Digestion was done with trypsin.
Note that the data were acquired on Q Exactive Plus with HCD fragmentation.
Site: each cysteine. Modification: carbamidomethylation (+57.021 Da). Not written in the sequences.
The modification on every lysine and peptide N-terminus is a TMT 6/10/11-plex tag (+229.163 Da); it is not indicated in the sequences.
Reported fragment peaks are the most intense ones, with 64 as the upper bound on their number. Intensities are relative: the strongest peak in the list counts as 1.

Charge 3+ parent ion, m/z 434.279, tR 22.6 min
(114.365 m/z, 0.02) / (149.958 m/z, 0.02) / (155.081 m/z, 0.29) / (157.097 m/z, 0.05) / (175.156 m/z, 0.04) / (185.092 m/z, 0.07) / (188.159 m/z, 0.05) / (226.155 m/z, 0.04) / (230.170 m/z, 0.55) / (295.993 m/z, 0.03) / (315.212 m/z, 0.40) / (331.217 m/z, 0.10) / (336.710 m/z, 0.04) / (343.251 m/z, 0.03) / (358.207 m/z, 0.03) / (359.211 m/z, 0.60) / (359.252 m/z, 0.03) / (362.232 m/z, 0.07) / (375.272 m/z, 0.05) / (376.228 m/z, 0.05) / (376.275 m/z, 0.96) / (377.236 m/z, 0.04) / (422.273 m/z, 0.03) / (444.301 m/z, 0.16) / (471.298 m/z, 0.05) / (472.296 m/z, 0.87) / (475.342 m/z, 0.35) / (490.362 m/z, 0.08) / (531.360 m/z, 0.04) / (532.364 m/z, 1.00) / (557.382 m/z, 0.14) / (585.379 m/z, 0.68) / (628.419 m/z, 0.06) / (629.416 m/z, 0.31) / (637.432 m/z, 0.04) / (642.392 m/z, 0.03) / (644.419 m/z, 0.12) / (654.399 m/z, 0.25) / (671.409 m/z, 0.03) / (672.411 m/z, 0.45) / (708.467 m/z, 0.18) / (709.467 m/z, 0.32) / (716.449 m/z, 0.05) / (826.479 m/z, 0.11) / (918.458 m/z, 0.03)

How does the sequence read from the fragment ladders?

For precursor m/z 434.279 and charge 3+: neutral mass 1299.815 Da.

Take water plus a proton (19.018) as the start and read the y series from the C-terminus:
y1 376.275: +357.257 = K(+229.16)
y2 475.342: +99.067 = V
y3 532.364: +57.022 = G
y4 629.416: +97.052 = P
y5 716.449: +87.033 = S
The whole peptide (MH+) lies 584.37 above the last y ion, matching an open gap

b ions read from the N-terminal end; the starting point is a proton (1.007):
b1 359.211: +358.204 = E with the terminal +229.16
b2 472.296: +113.085 = L/I
b3 585.379: +113.083 = L/I
b4 672.411: +87.032 = S
b6 826.479: +154.068 = a gap that fits G + P (order open)
Mass difference, last b ion to MH+ minus H2O: 456.33 = a gap that fits K(+229.16) + V (order open)

The matched peptide reads ELLSPGVK and has a calculated mass of 1299.817 Da. Note that the steps do not separate L from I.

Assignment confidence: 99%
Peak annotations: 376.28 -> y1, 475.34 -> y2, 532.36 -> y3, 629.42 -> y4, 315.21 -> y4(2+), 716.45 -> y5, 359.21 -> b1, 472.30 -> b2, 585.38 -> b3, 672.41 -> b4, 826.48 -> b6, 359.25 -> y1-NH3, 654.40 -> b4-H2O, 331.22 -> a1, 444.30 -> a2, 557.38 -> a3, 644.42 -> a4, 155.08 -> int(PG), 157.10 -> int(GV), 185.09 -> int(SP), 230.17 -> tag ion